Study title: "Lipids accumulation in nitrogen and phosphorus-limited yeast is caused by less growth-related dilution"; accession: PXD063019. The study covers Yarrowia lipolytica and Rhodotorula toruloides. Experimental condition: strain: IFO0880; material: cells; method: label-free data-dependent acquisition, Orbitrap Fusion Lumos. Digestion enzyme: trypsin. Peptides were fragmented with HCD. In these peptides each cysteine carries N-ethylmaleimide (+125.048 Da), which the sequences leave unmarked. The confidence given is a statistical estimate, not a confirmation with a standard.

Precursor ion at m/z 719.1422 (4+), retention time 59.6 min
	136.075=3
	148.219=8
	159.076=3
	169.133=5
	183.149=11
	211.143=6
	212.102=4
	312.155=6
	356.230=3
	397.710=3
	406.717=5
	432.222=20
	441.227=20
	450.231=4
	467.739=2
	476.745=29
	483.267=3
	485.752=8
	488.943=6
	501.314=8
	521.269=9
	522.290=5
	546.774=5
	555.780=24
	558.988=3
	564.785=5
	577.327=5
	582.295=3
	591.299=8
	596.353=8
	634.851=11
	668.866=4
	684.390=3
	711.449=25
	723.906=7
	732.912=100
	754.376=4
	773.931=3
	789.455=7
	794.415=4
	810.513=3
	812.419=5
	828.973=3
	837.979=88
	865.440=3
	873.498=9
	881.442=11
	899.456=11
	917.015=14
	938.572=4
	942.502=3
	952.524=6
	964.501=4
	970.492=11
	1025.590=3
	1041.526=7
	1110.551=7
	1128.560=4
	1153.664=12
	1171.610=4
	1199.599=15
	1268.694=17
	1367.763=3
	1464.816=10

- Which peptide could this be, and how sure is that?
  1. RPASAIDTSAASAPLPVDGASGAVPLPTRK - 0.99

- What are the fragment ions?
  159.076 -> internal AS | 183.149 -> internal PL-CO | 211.143 -> internal PL | 312.155 -> internal PVD | 356.230 -> y6^2 | 397.710 -> b8-H2O^2 | 406.717 -> b8^2 | 441.227 -> b9-H2O^2 | 450.231 -> b9^2 | 476.745 -> b10-H2O^2 | 483.267 -> b5 | 485.752 -> b10^2 | 488.943 -> y15^3 | 501.314 -> y4 | 521.269 -> b11^2 | 522.290 -> internal PLPVD | 555.780 -> b12-H2O^2 | 558.988 -> y17^3 | 564.785 -> b12^2 | 591.299 -> b13-H2O^2 | 596.353 -> b6 | 634.851 -> y13^2 | 684.390 -> y14^2 | 711.449 -> y6 | 723.906 -> y15-H2O^2 | 732.912 -> y15^2 | 789.455 -> y16^2 | 794.415 -> b8-H2O | 810.513 -> y7 | 812.419 -> b8 | 828.973 -> y17-H2O^2 | 837.979 -> y17^2 | 873.498 -> y18^2 | 881.442 -> b9-H2O | 899.456 -> b9 | 917.015 -> y19^2 | 938.572 -> y9 | 942.502 -> a10 | 952.524 -> y20^2 | 970.492 -> b10 | 1041.526 -> b11 | 1110.551 -> b12-H2O | 1128.560 -> b12 | 1153.664 -> y12 | 1171.610 -> a13 | 1199.599 -> b13 | 1268.694 -> y13 | 1367.763 -> y14 | 1464.816 -> y15